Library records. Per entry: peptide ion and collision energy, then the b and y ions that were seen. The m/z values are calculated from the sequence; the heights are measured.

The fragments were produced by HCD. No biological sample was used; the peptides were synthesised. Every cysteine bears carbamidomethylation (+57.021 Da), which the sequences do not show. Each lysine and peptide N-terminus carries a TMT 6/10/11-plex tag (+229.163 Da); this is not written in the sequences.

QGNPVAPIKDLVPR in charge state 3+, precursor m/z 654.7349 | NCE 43
175.119|20[y1] 272.172|31[y2] 358.229|23[b1] 371.240|6[y3] 415.250|17[b2]
478.808|1[y6++] 484.324|55[y4] 529.293|100[b3] 535.350|1[y7++] 583.877|11[y8++]
599.351|6[y5] 619.395|6[y9++] 626.346|8[b4] 682.427|3[b9++] 717.456|6[y11++]
725.414|14[b5] 739.940|15[b10++] 796.451|14[b6] 802.988|2[y13++] 894.543|2[b13++]
956.609|2[y6] 1069.693|2[y7] 1166.746|10[y8] 1237.783|6[y9] 1336.851|1[y10]
1433.904|3[y11]

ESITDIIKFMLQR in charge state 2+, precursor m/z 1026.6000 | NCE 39
175.119|36[y1] 303.178|8[y2] 359.213|56[b1] 416.262|6[y3] 446.245|63[b2]
526.318|2[y6++] 547.302|10[y4] 559.329|26[b3] 582.860|2[y7++] 639.402|33[y8++]
660.377|11[b4] 679.918|18[b8++] 694.370|19[y5] 696.915|6[y9++] 747.439|3[y10++]
753.453|21[b9++] 775.404|100[b5] 818.973|20[b10++] 847.497|12[y12++] 875.515|13[b11++]
888.488|28[b6] 939.544|17[b12++] 1001.572|17[b7] 1051.628|20[y6] 1164.712|23[y7]
1277.797|69[y8] 1358.830|12[b8] 1392.823|22[y9] 1493.871|36[y10] 1505.898|5[b9]
1606.955|11[y11] 1693.987|31[y12] 1878.081|15[b12]

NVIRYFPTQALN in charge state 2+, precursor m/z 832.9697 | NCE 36
133.061|3[y1] 246.145|3[y2] 344.213|14[b1] 443.282|13[b2] 511.803|12[b6++]
556.366|7[b3] 560.329|8[b7++] 610.853|13[b8++] 643.341|4[y6] 674.882|100[b9++]
710.401|78[b10++] 712.467|5[b4] 766.943|24[b11++] 790.409|1[y7] 875.530|3[b5]
1022.598|8[b6] 1109.574|1[y9] 1220.699|4[b8] 1222.658|2[y10] 1321.726|3[y11]
1348.757|3[b9] 1419.795|3[b10]

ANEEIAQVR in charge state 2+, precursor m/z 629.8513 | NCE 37
175.119|67[y1] 274.187|9[y2] 301.207|27[b1] 402.246|6[y3] 415.250|13[b2]
473.283|12[y4] 544.293|28[b3] 586.367|33[y5] 673.335|100[b4] 715.410|24[y6]
786.419|59[b5] 844.452|12[y7] 857.457|54[b6] 958.495|34[y8] 985.515|44[b7]

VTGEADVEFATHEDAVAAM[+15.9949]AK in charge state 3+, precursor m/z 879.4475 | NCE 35
329.239|23[b1] 376.276|42[y1] 430.286|9[b2] 447.313|26[y2] 487.308|5[b3]
594.348|7[y3] 616.350|22[b4] 644.332|6[y10++] 665.385|11[y4] 687.387|12[b5]
736.422|20[y5] 743.872|7[b12++] 802.414|100[b6] 808.394|10[b13++] 835.491|7[y6]
865.907|48[b14++] 901.483|43[b7] 906.528|6[y7] 950.960|7[b16++] 986.479|6[b17++]
1021.555|9[y8] 1030.525|78[b8] 1150.598|9[y9] 1177.594|30[b9] 1248.631|31[b10]
1287.656|3[y10] 1349.679|20[b11]

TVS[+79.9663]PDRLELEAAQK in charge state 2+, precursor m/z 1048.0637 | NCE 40
331.218|43[b1] 376.276|100[y1] 430.286|27[b2] 504.334|44[y2] 575.371|35[y3]
643.885|50[y9++] 646.409|47[y4] 749.925|33[y11++] 775.451|14[y5] 860.429|6[b13++]
888.535|20[y6] 1017.578|17[y7] 1130.662|18[y8] 1286.763|14[y9] 1498.843|9[y11]

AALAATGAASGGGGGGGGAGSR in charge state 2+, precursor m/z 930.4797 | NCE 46
175.119|20[y1] 262.151|3[y2] 301.207|80[b1] 319.172|3[y3] 372.244|100[b2]
390.210|3[y4] 447.231|3[y5] 485.328|55[b3] 504.252|3[y6] 556.366|40[b4]
561.274|3[y7] 618.295|3[y8] 627.403|15[b5] 675.317|3[y9] 728.450|5[b6]
732.338|3[y10] 785.472|7[b7] 789.360|2[y11] 846.381|6[y12] 856.509|5[b8]
927.546|2[b9] 933.413|4[y13] 1004.450|3[y14] 1075.488|1[y15] 1132.509|5[y16]
1233.557|3[y17] 1304.594|3[y18] 1375.631|3[y19] 1488.715|1[y20]

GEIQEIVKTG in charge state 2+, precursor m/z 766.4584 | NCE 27
287.192|10[b1] 416.234|40[b2] 529.318|33[b3] 534.345|32[y3] 633.413|22[y4]
657.377|22[b4] 678.419|100[b8++] 728.942|47[b9++] 746.497|28[y5] 786.419|44[b5]
875.540|19[y6] 899.504|15[b6] 998.572|18[b7] 1003.599|26[y7] 1116.683|19[y8]

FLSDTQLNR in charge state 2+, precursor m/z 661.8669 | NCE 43
175.119|100[y1] 289.162|17[y2] 377.239|88[b1] 402.246|13[y3] 490.323|40[b2]
530.305|8[y4] 577.355|23[b3] 631.352|85[y5] 692.382|81[b4] 746.379|5[y6]
793.429|21[b5] 833.411|12[y7] 921.488|15[b6] 946.495|11[y8] 1034.572|1[b7]

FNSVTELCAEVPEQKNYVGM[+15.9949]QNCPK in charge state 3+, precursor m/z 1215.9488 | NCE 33
376.276|17[y1] 377.239|25[b1] 473.328|100[y2] 491.282|25[b2] 578.314|17[b3]
633.359|25[y3] 677.382|42[b4] 747.402|17[y4] 778.430|25[b5] 875.461|17[y5]
907.472|67[b6] 971.008|25[y12++] 1020.556|42[b7] 1079.518|25[y7] 1084.056|83[y14++]
1096.077|17[b15++] 1133.590|17[y15++] 1153.099|33[b16++] 1180.587|25[b8] 1234.630|17[b17++]
1284.164|33[b18++] 1313.645|17[y18++] 1380.667|42[b10] 1479.735|42[b11]

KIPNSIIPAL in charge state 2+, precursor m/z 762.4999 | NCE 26
203.139|1[y2] 300.192|36[y3] 413.276|4[y4] 499.824|3[b5++] 556.366|28[b6++]
587.428|1[b1] 612.908|100[b7++] 661.434|2[b8++] 696.953|7[b9++] 700.512|3[b2]
1111.724|3[b6] 1224.808|13[b7]

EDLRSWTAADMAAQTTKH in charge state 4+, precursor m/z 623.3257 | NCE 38
156.077|48[y1] 257.171|3[y2++] 307.695|5[y3++] 358.219|5[y4++] 359.213|4[b1]
372.216|2[b4++] 415.732|1[b5++] 422.248|1[y5++] 474.240|27[b2] 513.335|16[y2]
558.805|1[y8++] 559.296|5[b7++] 587.324|3[b3] 594.814|8[b8++] 614.382|13[y3]
630.333|8[b9++] 673.021|1[y16+++] 687.356|3[y11++] 687.846|100[b10++] 715.430|17[y4]
753.366|26[b11++] 779.075|1[b17+++] 788.885|22[b12++] 824.404|10[b13++] 843.489|4[y5]
888.433|3[b14++] 914.526|3[y6] 1374.685|1[b10]